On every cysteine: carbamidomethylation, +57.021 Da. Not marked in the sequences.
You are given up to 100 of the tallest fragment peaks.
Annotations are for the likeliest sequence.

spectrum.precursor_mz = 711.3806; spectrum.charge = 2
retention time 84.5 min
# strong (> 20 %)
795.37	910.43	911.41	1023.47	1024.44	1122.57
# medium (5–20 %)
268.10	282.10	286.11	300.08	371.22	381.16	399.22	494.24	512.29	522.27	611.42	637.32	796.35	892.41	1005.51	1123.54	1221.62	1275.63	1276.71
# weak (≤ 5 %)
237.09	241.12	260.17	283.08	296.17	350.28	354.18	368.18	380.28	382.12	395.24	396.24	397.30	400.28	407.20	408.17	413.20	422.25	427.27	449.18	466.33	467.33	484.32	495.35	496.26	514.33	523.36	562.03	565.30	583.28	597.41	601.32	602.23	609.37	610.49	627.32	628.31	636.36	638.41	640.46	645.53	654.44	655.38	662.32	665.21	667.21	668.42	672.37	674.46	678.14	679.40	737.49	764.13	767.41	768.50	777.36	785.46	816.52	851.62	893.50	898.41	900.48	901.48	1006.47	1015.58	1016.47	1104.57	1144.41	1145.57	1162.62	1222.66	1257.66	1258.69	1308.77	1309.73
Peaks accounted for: 282.10 b3-H2O | 300.08 b3 | 371.22 a4 | 381.16 b4-H2O | 382.12 b4-H2O isotope | 399.22 b4 | 400.28 b4 isotope | 407.20 y3 | 484.32 a5 | 494.24 b5-H2O | 495.35 b5-H2O isotope | 512.29 b5 | 522.27 y4 | 523.36 y4 isotope | 609.37 b6-H2O | 611.42 y11++ | 627.32 b6 | 628.31 b6 isotope | 637.32 y5 | 638.41 y5 isotope | 767.41 b8-H2O | 768.50 b8-H2O isotope | 785.46 b8 | 795.37 y7 | 796.35 y7 isotope | 892.41 y8-H2O | 893.50 y8-H2O isotope | 900.48 b9 | 901.48 b9 isotope | 910.43 y8 | 911.41 y8 isotope | 1005.51 y9-H2O | 1015.58 b10 | 1016.47 b10 isotope | 1023.47 y9 | 1024.44 y9 isotope | 1104.57 y10-H2O | 1122.57 y10 | 1123.54 y10 isotope | 1162.62 b11 | 1221.62 y11 | 1222.66 y11 isotope | 1257.66 b12-H2O | 1258.69 b12-H2O isotope | 1275.63 b12 | 1276.71 b12 isotope | 1308.77 y12 | 1309.73 y12 isotope
Proposed sequence: ISVVLDSADDFIK (prob. 0.99)
Theoretical neutral mass: 1420.7450 Da; Share of listed intensity explained: 84%; Backbone bonds with an ion: 11 of 12; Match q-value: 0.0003; Protein: DUF1410 domain-containing protein (mhp446, Q600K9); Order taken from the database: S7-A8

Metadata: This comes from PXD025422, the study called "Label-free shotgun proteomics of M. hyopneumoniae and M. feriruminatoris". The study's record names Mesomycoplasma hyopneumoniae 232 and Mycoplasma feriruminatoris. Experimental condition: strain: 232; material: cells; medium: Hayflick medium without glucose with 0.5% sodium pyruvate; time: 48 h growth. The protein sample was treated with trypsin for digestion. Precursors were fragmented using CID; instrument: LTQ Orbitrap Velos. The fragment scans are low resolution (about ±0.5 m/z).